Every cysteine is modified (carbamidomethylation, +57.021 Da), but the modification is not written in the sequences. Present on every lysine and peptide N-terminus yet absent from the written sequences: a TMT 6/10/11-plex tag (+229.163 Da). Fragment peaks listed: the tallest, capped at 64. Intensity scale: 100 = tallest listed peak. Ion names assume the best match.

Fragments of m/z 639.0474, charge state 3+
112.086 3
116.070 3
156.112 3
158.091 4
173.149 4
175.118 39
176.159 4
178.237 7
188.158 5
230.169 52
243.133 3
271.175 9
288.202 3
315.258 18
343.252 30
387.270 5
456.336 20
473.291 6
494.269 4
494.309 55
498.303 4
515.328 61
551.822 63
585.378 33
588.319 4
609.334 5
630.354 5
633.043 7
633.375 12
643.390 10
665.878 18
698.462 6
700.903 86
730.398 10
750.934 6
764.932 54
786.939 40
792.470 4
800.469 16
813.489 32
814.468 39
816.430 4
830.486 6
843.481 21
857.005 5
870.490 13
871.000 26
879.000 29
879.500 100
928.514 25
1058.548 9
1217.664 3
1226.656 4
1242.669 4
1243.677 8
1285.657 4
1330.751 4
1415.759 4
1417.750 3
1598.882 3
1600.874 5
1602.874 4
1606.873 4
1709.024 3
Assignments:
y1	175.118
y2	288.202
y3	387.270
y4	515.328
y5	630.354
y6^2	494.309
y7^2	551.822
y8	1217.664
y8^2	609.334
y9	1330.751
y9^2	665.878
y10^2	730.398
y11^2	786.939
b1	343.252
b2	456.336
b3	585.378
b4	698.462
b5	813.489
b6	928.514
b7^2	643.390
b8^2	700.903
b9^2	764.932
b10^2	814.468
b11^2	871.000
y1-NH3	158.091
y2-NH3	271.175
y4-NH3	498.303
a1	315.258
prec-H2O^3	633.043
prec-NH3^3	633.375
int(IE)	243.133
int(DK)	473.291
int(DDK)	588.319
R-NH3 immonium	112.086
whole tag	230.169
Peptide call: IIELDDKDQVIR, 0.99
PTMs: only the fixed ones
Precursor mass error: +0.6 ppm
Share of listed intensity explained: 73%
Bonds covered: 11 of 11
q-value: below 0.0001
Protein match: gamma-butyrobetaine dioxygenase (BBOX1, A0ABI7XT10)
Organism: Felis catus
Residues whose order the peaks leave open: none

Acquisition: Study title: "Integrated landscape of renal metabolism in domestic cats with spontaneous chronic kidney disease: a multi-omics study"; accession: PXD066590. Organism of origin: Felis catus. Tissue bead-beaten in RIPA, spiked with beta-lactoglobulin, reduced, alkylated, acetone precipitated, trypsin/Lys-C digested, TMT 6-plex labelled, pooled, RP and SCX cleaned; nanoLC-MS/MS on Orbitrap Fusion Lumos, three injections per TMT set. Sample details: material: kidney cortex. The proteins had been digested by trypsin. What were the spectra measured on? Orbitrap Fusion Lumos.